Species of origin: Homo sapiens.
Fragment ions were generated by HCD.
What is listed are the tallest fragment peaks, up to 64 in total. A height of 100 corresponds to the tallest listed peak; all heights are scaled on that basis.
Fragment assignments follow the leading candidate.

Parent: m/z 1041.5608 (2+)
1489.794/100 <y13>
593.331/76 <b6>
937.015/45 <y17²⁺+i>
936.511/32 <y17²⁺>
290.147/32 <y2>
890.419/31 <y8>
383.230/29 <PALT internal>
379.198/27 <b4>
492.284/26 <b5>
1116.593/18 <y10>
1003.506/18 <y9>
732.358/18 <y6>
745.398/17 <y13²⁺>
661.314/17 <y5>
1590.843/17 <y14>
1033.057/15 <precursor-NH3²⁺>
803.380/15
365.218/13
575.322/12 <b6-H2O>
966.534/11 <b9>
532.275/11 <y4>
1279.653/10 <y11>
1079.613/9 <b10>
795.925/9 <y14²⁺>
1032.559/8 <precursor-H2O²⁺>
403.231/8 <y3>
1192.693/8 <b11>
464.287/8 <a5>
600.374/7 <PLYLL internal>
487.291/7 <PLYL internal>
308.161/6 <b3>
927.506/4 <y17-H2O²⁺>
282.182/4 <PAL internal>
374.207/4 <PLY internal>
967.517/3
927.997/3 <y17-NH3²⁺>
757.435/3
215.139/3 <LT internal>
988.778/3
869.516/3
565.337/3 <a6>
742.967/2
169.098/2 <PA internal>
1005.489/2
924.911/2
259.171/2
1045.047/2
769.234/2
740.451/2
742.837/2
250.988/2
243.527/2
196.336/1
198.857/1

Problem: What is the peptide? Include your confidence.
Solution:
  [Gln->pyro-Glu]-QVPALTPLYLLSAAEEIRD 0.99

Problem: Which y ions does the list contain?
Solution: y2, y3, y4, y5, y6, y8, y9, y10, y11, y13, y14 and y17.

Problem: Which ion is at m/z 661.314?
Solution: The peak at m/z 661.314 is the ion y5, which here means the last 5 residues (EEIRD), charge 1+.

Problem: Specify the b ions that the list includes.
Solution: b3, b4, b5, b6, b9, b10 and b11.

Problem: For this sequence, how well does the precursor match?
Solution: The error is +1.2 ppm, given a calculated m/z of 1041.5595.